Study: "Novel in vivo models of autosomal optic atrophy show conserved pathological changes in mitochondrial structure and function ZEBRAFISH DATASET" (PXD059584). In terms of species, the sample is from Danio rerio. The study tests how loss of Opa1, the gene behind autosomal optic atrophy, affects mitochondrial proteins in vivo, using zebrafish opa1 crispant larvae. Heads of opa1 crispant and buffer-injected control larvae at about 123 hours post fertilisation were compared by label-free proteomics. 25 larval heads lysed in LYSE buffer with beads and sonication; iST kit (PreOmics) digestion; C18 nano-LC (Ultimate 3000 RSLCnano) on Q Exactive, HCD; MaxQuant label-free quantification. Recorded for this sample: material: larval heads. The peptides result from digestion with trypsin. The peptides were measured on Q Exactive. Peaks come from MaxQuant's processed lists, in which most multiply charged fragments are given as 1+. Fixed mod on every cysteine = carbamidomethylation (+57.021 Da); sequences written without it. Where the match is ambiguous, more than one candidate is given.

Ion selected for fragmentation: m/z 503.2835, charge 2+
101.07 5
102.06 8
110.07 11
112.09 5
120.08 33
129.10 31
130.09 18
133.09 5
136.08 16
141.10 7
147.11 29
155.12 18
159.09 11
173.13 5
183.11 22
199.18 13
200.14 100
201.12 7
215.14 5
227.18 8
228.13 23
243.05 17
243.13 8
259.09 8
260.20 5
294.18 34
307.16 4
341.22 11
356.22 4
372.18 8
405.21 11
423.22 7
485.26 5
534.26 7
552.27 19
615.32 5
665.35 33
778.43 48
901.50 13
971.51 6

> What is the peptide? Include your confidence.
NLLIEEFK
Reliability: very high

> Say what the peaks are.
200.14 (a2), 778.43 (y6), 294.18 (y2), 120.08 (immonium F), 665.35 (y5), 129.10 (y1-H2O), 147.11 (y1), 228.13 (b2), 552.27 (y4), 130.09 (y1-NH3), 199.18 (internal LL-CO), 405.21 (y3-H2O), 341.22 (b3), 227.18 (internal LL), 102.06 (immonium E), 372.18 (internal IEE), 243.13 (internal IE), 259.09 (internal EE), 423.22 (y3), 534.26 (y4-H2O), 215.14 (internal IE-CO), 485.26 (internal LIEE), 356.22 (internal LIE)

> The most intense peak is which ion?
m/z 200.14, ion a2, the first 2 residues (NL), charge 1+, minus CO.

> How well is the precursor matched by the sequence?
The expected m/z is 503.2844, making the error -1.8 ppm.